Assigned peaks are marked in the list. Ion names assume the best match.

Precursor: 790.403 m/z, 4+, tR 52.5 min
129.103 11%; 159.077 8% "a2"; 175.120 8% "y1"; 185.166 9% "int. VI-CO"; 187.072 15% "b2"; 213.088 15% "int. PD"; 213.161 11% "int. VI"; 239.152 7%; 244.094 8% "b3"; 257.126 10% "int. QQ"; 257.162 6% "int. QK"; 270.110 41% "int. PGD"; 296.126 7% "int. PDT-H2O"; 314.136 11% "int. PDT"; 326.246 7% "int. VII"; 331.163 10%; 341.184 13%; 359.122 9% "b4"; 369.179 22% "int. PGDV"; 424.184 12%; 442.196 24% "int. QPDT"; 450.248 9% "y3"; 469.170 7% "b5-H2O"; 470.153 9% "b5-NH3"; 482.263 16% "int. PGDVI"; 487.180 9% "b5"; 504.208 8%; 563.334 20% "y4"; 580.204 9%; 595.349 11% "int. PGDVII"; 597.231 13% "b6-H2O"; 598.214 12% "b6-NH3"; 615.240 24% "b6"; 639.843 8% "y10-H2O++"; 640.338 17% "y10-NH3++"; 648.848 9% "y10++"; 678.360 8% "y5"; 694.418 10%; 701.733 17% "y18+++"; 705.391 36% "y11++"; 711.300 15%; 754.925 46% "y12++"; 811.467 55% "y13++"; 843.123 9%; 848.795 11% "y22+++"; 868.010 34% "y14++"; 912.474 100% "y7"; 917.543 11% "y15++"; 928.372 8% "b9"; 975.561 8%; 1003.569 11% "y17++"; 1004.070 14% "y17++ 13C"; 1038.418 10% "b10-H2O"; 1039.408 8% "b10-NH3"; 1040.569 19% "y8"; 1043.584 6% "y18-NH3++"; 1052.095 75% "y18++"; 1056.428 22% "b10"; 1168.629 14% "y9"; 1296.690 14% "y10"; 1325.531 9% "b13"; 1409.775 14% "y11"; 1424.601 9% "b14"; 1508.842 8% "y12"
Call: GEGDQQPDTQPGDVIIVLQQKPHDIFQR
Reliability: 99%
Could also be: none close
PTMs: none | Elemental formula: C137H216N40O46 | Theoretical neutral mass: 3157.5792 Da | Share of listed intensity explained: 89% | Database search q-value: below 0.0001 | From protein: DnaJ homolog subfamily A member 2-like (LOC113501015, A0A7E5WAV9) | Protein positions: 229-256 | Observed mass: 3157.583 Da | Residues whose order the peaks leave open: G1-E2, P7-T9, G12-D13, P22-H23, F26-Q27

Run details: Source organism: Trichoplusia ni. Sample conditions: strain: High Five cells; material: purified recombinant human UBR4/KCMF1/CALM1 complex with copurified insect proteins; extract: HisTrap affinity and size-exclusion purification. The digest was prepared with trypsin. The peptide ions were fragmented by HCD; the mass spectrometer was Orbitrap Exploris 480.